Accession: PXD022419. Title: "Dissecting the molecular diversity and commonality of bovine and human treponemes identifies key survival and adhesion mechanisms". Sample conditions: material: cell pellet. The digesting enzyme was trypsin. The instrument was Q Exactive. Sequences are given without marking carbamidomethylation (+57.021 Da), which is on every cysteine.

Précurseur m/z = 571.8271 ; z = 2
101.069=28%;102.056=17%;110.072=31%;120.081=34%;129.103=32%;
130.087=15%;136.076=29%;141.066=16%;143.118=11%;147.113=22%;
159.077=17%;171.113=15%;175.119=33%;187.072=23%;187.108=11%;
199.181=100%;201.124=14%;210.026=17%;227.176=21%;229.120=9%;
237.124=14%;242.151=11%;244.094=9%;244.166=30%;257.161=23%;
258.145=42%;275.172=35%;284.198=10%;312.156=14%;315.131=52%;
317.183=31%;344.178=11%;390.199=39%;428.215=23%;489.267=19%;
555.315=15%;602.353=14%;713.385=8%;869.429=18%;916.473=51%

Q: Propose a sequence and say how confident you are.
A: {"LLGEQLVDQK": "almost certain, 99%"}

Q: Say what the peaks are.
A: 102.056: imm E, 129.103: y1-H2O, 130.087: y1-NH3, 147.113: y1, 199.181: a2, 227.176: b2, 257.161: y2-H2O, 258.145: y2-NH3, 275.172: y2, 284.198: b3, 315.131: int GEQ, 390.199: y3, 428.215: int LGEQ, 489.267: y4, 602.353: y5, 713.385: y6-NH3, 916.473: y8

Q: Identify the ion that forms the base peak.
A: m/z 199.181 is a2: the first 2 residues (LL), charge 1+, minus CO.

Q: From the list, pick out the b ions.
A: b2 and b3.

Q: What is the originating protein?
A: Tetratricopeptide repeat protein (HMPREF9195_01584, A0AA87NQ19, Treponema medium), residues 941 to 950.

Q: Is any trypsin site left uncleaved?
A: There are none.